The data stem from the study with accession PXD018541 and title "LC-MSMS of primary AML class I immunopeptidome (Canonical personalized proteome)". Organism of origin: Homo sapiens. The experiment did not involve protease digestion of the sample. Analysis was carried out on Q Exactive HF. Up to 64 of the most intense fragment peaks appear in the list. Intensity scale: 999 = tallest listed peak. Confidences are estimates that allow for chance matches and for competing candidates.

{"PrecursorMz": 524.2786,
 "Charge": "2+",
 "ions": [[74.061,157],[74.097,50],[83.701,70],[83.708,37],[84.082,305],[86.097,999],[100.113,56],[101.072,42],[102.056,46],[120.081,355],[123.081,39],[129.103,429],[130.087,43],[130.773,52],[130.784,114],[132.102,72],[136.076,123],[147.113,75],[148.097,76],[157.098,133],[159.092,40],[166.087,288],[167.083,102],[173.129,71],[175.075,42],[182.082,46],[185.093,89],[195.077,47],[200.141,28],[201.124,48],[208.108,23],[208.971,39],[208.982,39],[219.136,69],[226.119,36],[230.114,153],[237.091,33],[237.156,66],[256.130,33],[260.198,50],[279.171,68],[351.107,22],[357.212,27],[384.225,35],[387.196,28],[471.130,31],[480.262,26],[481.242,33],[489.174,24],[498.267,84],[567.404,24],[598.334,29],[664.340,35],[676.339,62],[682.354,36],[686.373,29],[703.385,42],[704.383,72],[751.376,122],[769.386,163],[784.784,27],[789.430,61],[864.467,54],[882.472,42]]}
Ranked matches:
  SPAKNPSSLF (prob. 99%)
Modifications: none
Theoretical neutral mass: 1046.5397 Da
Error: +2.8 ppm
Intensity explained: 54%
Bonds covered: 7 of 9
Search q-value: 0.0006
Protein's organism: Homo sapiens
Observed mass: 1046.543 Da
Order not fixed by the main ion series: S1-P2, P6-S7
Interpreted peaks:
y1: 166.087
y2: 279.171
b2: 185.093
b3: 256.130
b4: 384.225
b5: 498.267
b7: 682.354
b8: 769.386
b9: 882.472
b2-H2O: 167.083
b5-H2O: 480.262
b5-NH3: 481.242
b8-H2O: 751.376
b9-H2O: 864.467
a2: 157.098
internal SL-CO: 173.129
internal AK: 200.141
internal SL: 201.124
immonium K-NH3: 84.082
immonium L/I: 86.097
immonium F: 120.081